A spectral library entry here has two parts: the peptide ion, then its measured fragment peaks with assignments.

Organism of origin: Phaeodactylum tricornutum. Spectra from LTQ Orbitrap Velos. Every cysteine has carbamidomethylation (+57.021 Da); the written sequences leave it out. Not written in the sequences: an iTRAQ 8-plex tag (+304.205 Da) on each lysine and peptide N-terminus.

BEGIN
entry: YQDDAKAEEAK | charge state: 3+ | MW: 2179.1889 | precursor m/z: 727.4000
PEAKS
102.055=11.3 = imm E
197.128=15.2
201.183=25.7
203.183=12.6
219.194=63.7
221.194=27.0
241.082=19.5
259.092=31.9
298.103=18.4
305.215=10.9 = whole tag
316.114=41.6
354.166=43.0
451.315=69.3 = y1
483.208=21.6
522.220=16.2
522.352=78.1 = y2
540.229=90.2
605.353=34.4
629.334=19.4
651.394=63.6 = y3
653.313=19.0
676.388=23.6
677.902=15.1 = y7++
747.429=10.7
763.932=100.0
775.459=16.0
780.438=81.3 = y4
820.476=17.9
848.986=36.9
851.475=67.9 = y5
922.512=12.7
937.986=12.0
938.488=16.5
1037.536=31.9
1142.627=13.9
1257.656=13.3
1328.705=16.6
1399.735=19.7
1817.661=14.2
1962.023=16.1
END
Match probability: 98%

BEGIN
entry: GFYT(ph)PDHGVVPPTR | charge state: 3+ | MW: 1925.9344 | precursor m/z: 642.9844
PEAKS
110.071=68.8 = imm H
136.075=21.8 = imm Y
175.118=37.6 = y1
195.086=11.2 = int. HG
201.183=14.5
203.184=7.9
219.193=9.2
362.230=14.8 = b1
393.219=9.8 = int. HGVV
412.728=13.5
431.748=34.4 = y8++
451.318=9.8
453.241=27.9 = y4-NH3
470.271=100.0 = y4
481.305=9.9 = a2
484.246=10.9
509.298=29.3 = b2
528.780=8.3 = y10-H2O++
537.785=10.7 = y10++
538.772=27.9
552.777=14.1 = b7-H3PO4++
553.271=14.2 = b7-H3PO4++ iso1
569.339=50.3 = y5
570.350=7.8 = y5 iso1
572.272=13.2
581.281=45.2 = b8-H3PO4++
604.320=11.7
610.323=39.7 = p-H3PO4+++
616.658=11.9
616.815=8.9
617.335=8.3
621.001=8.1
621.341=11.7
630.817=14.7 = b9-H3PO4++
668.407=16.8 = y6
672.359=12.2 = b3
725.427=69.9 = y7
755.398=47.3 = b4-H3PO4
862.480=15.1 = y8
967.476=17.6 = b6-H3PO4
END
Match probability: 99%

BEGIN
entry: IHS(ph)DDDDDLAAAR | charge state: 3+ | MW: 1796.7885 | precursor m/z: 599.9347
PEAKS
110.071=100.0 = imm H
143.101=10.5
145.102=13.1
158.092=7.5 = y1-NH3
161.110=10.4
175.118=44.2 = y1
201.184=8.0
229.128=9.7 = y2-NH3
246.155=9.6 = y2
278.178=12.1 = b2++
288.201=8.5
305.209=22.7 = whole tag
312.690=9.7 = b3-H3PO4++
317.192=18.5 = y3
370.202=23.5 = b4-H3PO4++
388.229=43.4 = y4
390.298=12.5 = a1
418.293=83.3 = b1
427.716=15.8 = b5-H3PO4++
453.786=6.8
485.232=18.7 = b6-H3PO4++
501.313=44.4 = y5
542.741=15.8 = b7-H3PO4++
550.842=7.5
555.341=6.5
561.271=19.0
561.598=6.6
567.273=62.5 = p-H3PO4+++
584.988=7.0
616.337=23.2 = y6
641.763=23.2 = y12-H3PO4++
649.242=12.6 = b8++
731.364=28.4 = y7
782.216=7.8
846.386=17.2 = y8
894.421=16.7
961.418=13.5 = y9
1076.447=9.0 = y10
1145.467=27.9 = y11-H3PO4
1199.514=7.4 = b8-H3PO4
END
Match probability: 99%

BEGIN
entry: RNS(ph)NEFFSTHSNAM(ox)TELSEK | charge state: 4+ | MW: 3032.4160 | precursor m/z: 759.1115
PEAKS
110.071=24.2 = imm H
201.183=22.1
219.194=32.3
221.194=19.4
316.115=11.5
322.692=11.6 = b3-H3PO4++
451.314=46.9 = y1
493.222=18.3 = b5++
563.937=14.9
564.585=11.7 = b11+++
570.276=16.0
580.359=27.9 = y2
593.624=23.1
596.594=11.8
602.602=23.6 = b12+++
626.281=30.6 = b13+++
642.633=16.5
654.293=10.2
667.390=100.0 = y3
670.315=11.6
675.292=23.8 = b14+++
702.973=19.8
708.973=10.9 = b15+++
713.658=14.9
719.325=10.1
725.323=12.1 = b3-NH3
735.116=19.4
737.404=9.6
746.319=15.3
751.987=17.5 = b16+++
755.105=12.1
780.475=54.4 = y4
903.397=11.8 = b12++
909.517=19.8 = y5
938.920=13.9 = b13++
1010.563=23.4 = y6
1078.500=9.6
1127.474=13.0 = b16++
1817.575=12.6
1961.999=13.7
END
Match probability: 95%